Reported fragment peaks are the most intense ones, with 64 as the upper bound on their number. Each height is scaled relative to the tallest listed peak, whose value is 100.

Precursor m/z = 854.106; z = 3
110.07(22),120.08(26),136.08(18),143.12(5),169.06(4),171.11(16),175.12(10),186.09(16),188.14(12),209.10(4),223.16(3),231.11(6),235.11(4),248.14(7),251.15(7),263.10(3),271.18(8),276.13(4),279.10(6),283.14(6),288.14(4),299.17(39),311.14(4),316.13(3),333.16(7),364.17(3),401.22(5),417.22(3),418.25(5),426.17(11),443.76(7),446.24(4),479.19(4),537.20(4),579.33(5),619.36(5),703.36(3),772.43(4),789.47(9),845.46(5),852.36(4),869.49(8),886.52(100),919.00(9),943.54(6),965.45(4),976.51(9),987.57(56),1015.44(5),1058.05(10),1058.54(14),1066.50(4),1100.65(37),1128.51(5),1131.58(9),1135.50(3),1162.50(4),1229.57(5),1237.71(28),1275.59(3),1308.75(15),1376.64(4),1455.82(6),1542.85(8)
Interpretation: LGQFYDFFSFAHLTPPIQYIR
Conf.: firm
Modified residues: none
Molecular formula: C126H174N28O30
Backbone bonds with an ion: 16 of 20
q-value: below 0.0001
Ion assignments:
175.12 → y1+
579.33 → y4+
789.47 → y6+
886.52 → y7+
443.76 → y7++
987.57 → y8+
1100.65 → y9+
1237.71 → y10+
619.36 → y10++
1308.75 → y11+
1455.82 → y12+
1542.85 → y13+
845.46 → y14++
919.00 → y15++
976.51 → y16++
1058.05 → y17++
1131.58 → y18++
171.11 → b2+
299.17 → b3+
446.24 → b4+
772.43 → y6-NH3+
869.49 → y7-NH3+
143.12 → a2+
271.18 → a3+
418.25 → a4+
186.09 → int. GQ
209.10 → int. AH
223.16 → int. HL-CO
235.11 → int. FS
248.14 → int. QF-CO
251.15 → int. HL
263.10 → int. DF
276.13 → int. QF
279.10 → int. YD
283.14 → int. FY-CO
311.14 → int. FY
333.16 → int. GQF
426.17 → int. FYD
110.07 → immonium H
120.08 → immonium F
136.08 → immonium Y
1058.54 → y17++ isotope

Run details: The proteins underwent trypsin digestion. Frag. method: HCD.